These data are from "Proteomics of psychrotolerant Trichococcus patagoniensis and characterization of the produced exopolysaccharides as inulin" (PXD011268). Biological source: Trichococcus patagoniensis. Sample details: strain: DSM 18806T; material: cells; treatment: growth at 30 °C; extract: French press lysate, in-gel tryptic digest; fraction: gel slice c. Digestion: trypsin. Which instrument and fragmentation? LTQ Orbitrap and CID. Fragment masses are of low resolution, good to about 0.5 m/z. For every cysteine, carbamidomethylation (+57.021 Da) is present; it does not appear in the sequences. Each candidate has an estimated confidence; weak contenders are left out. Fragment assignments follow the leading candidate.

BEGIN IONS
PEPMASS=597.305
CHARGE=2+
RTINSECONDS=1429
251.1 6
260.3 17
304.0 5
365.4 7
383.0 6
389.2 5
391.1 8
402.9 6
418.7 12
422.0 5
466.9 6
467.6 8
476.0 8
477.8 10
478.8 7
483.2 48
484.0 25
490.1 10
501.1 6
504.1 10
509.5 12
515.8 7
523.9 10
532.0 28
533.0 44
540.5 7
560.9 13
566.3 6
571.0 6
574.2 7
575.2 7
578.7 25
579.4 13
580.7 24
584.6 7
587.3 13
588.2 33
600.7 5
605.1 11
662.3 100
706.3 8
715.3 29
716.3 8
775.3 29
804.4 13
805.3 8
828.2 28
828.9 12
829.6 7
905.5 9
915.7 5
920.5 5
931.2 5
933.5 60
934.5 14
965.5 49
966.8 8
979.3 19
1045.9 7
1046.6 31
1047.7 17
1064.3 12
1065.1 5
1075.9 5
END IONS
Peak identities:
| m/z | ion |
|---|---|
| 467.6 | y8++ |
| 523.9 | y9++ |
| 588.2 | p-H2O++ |
| 933.5 | y8 |
| 934.5 | y8 isotope |
| 1046.6 | y9 |
| 1047.7 | y9 isotope |
Top hit: M[Oxidation]LLNAM[Oxidation]NINK
Posterior probability: 65%
Measured neutral mass: 1192.595 Da